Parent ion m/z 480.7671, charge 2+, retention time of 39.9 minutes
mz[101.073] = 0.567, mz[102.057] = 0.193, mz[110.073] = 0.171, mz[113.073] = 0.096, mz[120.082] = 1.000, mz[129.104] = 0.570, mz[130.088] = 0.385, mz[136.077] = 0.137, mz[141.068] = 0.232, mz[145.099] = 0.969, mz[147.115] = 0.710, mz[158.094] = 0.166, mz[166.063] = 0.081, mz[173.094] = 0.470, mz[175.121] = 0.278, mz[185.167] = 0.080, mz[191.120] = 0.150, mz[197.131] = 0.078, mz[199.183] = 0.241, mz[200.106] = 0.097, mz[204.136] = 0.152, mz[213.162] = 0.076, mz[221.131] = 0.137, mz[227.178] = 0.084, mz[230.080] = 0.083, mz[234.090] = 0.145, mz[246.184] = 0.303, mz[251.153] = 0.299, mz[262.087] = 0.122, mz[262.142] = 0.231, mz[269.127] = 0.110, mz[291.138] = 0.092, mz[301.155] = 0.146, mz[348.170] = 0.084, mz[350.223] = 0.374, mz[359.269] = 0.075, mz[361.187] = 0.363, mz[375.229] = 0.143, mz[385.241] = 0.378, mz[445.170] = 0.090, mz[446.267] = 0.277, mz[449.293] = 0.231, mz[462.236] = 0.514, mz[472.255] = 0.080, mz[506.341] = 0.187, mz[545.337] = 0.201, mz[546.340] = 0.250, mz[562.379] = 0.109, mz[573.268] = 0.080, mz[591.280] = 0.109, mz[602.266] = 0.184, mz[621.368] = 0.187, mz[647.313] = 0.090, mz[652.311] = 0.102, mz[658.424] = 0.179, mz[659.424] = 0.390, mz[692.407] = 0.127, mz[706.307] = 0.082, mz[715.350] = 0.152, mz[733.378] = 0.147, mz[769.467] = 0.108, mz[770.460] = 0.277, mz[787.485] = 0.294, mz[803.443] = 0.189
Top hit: GT[Dehydrated]QADFIVK
Match confidence: 0.90
Molecular formula: C44H69N11O13 | Calculated mass: 959.5076 Da | Explained intensity: 35% | Bond coverage: 7 of 8 | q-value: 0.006 | Observed mass: 959.520 Da | Order not shown by the fragments: G1-T2
Fragment annotation: Imm-F at 120.082, y1 at 147.115, y1-H2O at 129.104, Imm-Q at 101.073, y1-NH3 at 130.088, y2 at 246.184, b2 at 141.068, y7-NH3 at 803.443, y4 at 506.341, y5 at 621.368, b6 at 602.266, b7 at 715.350, y6 at 692.407, b3 at 269.127, a2 at 113.073, precursor-NH3(2+) at 472.255, y3 at 359.269

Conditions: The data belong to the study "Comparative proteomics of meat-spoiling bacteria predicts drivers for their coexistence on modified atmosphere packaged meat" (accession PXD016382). Experimental condition: material: bacterial cells; medium: meat simulation medium; time: exponential growth phase. Cleaved with trypsin. These are HCD spectra acquired on Q Exactive HF-X.